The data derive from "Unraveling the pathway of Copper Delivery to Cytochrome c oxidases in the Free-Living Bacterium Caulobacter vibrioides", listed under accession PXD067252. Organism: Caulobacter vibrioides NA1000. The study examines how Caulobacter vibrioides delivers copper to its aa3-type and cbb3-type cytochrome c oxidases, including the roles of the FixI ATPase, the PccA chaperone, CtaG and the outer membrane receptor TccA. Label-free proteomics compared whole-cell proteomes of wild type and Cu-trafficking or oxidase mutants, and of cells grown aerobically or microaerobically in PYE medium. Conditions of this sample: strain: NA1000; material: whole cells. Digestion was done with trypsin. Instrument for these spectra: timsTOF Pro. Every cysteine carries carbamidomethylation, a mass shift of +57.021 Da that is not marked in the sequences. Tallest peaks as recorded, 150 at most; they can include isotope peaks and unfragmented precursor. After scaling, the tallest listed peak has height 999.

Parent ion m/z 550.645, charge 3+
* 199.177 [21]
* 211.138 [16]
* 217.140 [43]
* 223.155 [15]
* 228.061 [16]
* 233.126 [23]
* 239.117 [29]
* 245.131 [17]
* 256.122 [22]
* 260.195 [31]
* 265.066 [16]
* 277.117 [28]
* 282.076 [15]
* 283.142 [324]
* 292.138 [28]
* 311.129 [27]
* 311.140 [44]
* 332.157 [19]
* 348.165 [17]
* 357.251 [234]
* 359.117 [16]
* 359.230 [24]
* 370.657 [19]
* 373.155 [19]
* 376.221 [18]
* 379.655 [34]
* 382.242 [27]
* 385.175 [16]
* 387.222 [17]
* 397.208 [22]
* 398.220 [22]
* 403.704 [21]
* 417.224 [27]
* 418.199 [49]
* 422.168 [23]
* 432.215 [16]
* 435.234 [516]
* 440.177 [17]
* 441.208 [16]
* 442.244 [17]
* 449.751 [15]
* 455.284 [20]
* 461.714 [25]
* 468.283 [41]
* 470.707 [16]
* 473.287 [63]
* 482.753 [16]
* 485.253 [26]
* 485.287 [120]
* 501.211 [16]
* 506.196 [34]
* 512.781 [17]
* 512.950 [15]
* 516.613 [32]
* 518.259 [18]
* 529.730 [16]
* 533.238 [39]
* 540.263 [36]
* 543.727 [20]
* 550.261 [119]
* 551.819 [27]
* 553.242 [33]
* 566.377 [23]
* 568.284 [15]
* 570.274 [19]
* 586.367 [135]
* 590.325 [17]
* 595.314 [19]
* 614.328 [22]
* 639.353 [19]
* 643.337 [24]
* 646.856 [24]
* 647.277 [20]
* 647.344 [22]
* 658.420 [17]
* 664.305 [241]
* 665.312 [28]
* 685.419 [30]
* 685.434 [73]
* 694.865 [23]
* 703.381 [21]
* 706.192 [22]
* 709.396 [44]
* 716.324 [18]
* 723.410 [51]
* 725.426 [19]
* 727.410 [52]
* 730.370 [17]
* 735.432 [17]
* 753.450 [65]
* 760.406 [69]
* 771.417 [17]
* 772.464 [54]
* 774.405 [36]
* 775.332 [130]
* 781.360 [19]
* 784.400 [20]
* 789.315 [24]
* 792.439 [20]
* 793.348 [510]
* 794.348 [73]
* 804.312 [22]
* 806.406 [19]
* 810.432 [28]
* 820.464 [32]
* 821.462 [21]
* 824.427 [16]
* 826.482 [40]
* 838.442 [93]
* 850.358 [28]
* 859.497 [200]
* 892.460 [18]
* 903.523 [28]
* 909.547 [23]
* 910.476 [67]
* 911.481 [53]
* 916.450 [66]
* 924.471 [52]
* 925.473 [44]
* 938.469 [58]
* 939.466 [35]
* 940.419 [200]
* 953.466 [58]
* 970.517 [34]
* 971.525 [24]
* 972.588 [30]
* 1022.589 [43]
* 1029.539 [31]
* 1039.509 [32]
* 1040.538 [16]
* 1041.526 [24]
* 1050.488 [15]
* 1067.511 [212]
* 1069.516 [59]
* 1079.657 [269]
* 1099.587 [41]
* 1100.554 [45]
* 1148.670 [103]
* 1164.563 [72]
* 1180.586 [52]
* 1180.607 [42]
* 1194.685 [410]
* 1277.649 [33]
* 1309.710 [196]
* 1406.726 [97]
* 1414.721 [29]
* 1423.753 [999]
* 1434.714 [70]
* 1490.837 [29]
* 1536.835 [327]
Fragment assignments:
y(13)+: 1423.753
y(11)+: 1194.685
y(14)+: 1536.835
y(10)+: 1079.657
y(3)+: 357.251
y(12)+: 1309.710
y(13)-NH3+: 1406.726
y(14)-NH3++: 760.406
y(7)+: 753.450
y(4)-H2O+: 468.283
y(2)+: 260.195
y(8)+: 909.547
b(12)++: 647.344
PAVE internal: 397.208
y(13)-H2O++: 703.381
a(2)+: 199.177
y(8)++: 455.284
y(14)+++: 512.950
Best hit: LLNDN[Deamidated]GLRPAVEPLK (confidence 0.99)
Elemental formula: C73H124N20O23
Theoretical neutral mass: 1648.9148 Da
Matched intensity: 31%
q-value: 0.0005
From protein: Outer membrane protein assembly factor BamD (bamD, Q9A6U9)
Location: 253-267
Protein's organism: Caulobacter vibrioides
Neutral mass: 1648.913 Da